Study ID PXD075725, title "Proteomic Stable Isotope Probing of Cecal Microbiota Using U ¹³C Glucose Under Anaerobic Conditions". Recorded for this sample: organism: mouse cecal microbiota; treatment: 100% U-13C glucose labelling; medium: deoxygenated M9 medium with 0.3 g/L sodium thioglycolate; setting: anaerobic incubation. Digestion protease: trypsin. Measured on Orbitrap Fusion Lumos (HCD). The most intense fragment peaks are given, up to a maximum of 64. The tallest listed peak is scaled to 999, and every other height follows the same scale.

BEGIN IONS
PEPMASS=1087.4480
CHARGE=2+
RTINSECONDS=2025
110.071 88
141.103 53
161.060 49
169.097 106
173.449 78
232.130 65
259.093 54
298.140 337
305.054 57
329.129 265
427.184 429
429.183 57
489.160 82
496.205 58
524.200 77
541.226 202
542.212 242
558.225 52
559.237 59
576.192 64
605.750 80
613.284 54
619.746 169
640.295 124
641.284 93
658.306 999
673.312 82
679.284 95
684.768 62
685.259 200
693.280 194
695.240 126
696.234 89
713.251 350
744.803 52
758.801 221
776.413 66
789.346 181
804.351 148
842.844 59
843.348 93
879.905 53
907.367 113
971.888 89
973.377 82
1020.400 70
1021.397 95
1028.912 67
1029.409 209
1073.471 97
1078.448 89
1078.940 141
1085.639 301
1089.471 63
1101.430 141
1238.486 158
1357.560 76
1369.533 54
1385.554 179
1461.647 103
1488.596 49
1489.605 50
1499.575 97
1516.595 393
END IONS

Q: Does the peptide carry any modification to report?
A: Yep: carbamidomethylation on C1 and carbamidomethylation on C4.

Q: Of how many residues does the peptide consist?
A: Length: 18 residues.

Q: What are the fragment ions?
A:
* 110.071 = immonium H
* 141.103 = PA-CO internal
* 169.097 = PA internal
* 232.130 = y2
* 259.093 = EE internal
* 298.140 = PAE internal
* 329.129 = b3
* 427.184 = PAEE internal
* 429.183 = MPAE internal
* 489.160 = b4
* 541.226 = PAEEN internal
* 542.212 = b9-H2O++
* 576.192 = b5
* 619.746 = b10++
* 640.295 = y6-H2O
* 641.284 = y6-NH3
* 658.306 = y6
* 673.312 = PYQHF internal
* 684.768 = b11-NH3++
* 685.259 = a6
* 693.280 = b11++
* 695.240 = b6-H2O
* 713.251 = b6
* 758.801 = b12++
* 789.346 = y7
* 804.351 = PYQHFM internal
* 842.844 = b14++
* 843.348 = b14++ M+1
* 907.367 = b15++
* 971.888 = b16++
* 1020.400 = b17-NH3++
* 1028.912 = b17++
* 1073.471 = y9
* 1078.448 = parent-H2O++
* 1078.940 = parent-NH3++
* 1101.430 = b9
* 1238.486 = b10
* 1357.560 = a11
* 1385.554 = b11
* 1461.647 = y12
* 1488.596 = a12
* 1489.605 = a12 M+1
* 1499.575 = b12-NH3
* 1516.595 = b12

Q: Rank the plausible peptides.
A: {"C(+57.02)PAC(+57.02)SHPYQHFMPAEENV": 0.99}

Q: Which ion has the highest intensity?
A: The peak at m/z 658.306 is y6: the last 6 residues (PAEENV), charge 1+.

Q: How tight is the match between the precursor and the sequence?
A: By calculation the m/z is 1087.4481, which means an error of -0.1 ppm.

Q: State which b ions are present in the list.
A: b3, b4, b5, b6, b9, b10, b11, b12, b14, b15, b16 and b17.

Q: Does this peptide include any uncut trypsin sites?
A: There are none.